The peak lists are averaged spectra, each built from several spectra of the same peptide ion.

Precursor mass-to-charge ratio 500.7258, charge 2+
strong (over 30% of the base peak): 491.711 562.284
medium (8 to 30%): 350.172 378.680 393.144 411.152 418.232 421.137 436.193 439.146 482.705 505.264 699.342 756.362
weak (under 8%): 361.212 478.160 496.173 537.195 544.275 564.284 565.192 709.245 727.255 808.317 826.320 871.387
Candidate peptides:
* EDGHGSGSVR, probability 99%
Molecular formula: C38H61N15O17
Calculated mass: 999.4370 Da
Explained intensity: 91%
Bond coverage: 9 of 9
Order not fixed by the main ion series: none
What each peak is: {"y7^2": 350.172, "y3": 361.212, "y8^2": 378.680, "a4": 411.152, "y4": 418.232, "b4-H2O": 421.137, "y9^2": 436.193, "b4": 439.146, "b5-H2O": 478.160, "p-H2O^2": 491.711, "b5": 496.173, "y5": 505.264, "y6-H2O": 544.275, "y6": 562.284, "b6-H2O": 565.192, "y7": 699.342, "b8-H2O": 709.245, "b8": 727.255, "y8": 756.362, "b9-H2O": 808.317, "b9": 826.320, "y9": 871.387}

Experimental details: The analysed material came from Zea mays. How were the ions fragmented? By CID.